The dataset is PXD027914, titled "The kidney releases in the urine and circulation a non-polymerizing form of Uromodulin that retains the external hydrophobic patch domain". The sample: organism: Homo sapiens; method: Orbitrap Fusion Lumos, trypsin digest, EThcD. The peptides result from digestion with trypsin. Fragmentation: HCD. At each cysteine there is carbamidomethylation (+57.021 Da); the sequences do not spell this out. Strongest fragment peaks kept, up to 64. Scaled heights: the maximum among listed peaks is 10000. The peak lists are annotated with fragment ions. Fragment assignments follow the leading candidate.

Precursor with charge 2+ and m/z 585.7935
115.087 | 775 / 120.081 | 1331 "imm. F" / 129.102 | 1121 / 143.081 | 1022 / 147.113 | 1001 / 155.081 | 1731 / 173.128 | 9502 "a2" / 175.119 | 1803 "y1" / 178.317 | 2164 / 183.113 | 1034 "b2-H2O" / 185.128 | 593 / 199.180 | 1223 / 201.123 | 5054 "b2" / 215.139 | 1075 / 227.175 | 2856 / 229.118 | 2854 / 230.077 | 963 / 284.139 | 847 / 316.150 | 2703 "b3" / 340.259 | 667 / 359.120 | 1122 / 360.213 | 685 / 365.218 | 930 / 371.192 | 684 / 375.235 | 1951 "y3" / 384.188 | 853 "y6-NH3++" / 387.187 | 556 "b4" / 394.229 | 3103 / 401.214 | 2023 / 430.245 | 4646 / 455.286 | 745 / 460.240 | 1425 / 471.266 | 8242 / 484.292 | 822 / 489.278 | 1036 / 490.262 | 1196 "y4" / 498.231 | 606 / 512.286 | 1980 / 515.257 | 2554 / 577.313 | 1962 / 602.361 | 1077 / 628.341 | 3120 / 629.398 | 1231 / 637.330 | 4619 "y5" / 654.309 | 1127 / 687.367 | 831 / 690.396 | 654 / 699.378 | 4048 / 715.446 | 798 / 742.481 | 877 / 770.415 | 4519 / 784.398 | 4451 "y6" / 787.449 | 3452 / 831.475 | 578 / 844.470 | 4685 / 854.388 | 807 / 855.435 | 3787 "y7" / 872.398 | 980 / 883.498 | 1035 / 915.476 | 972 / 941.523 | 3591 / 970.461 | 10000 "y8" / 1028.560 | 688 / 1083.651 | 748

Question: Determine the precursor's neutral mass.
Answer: By the relation M = (m/z − 1.00728) × 2, M is 1169.572 Da.

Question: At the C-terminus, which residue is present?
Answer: R, arginine.

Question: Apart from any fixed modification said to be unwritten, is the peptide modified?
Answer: The answer is no.

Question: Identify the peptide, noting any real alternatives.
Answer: SLDAFFDLSR
Probability: 0.99
Also possible: n/a
Looks chimeric with: NDELTVAEIAALNPER [z=3] - b2 at 230.077 | b3 at 359.120 | y3 at 401.214 | y4 at 515.257 | y5 at 628.341 | y6 at 699.378 | y7 at 770.415 | b8 at 872.398 | y8 at 883.498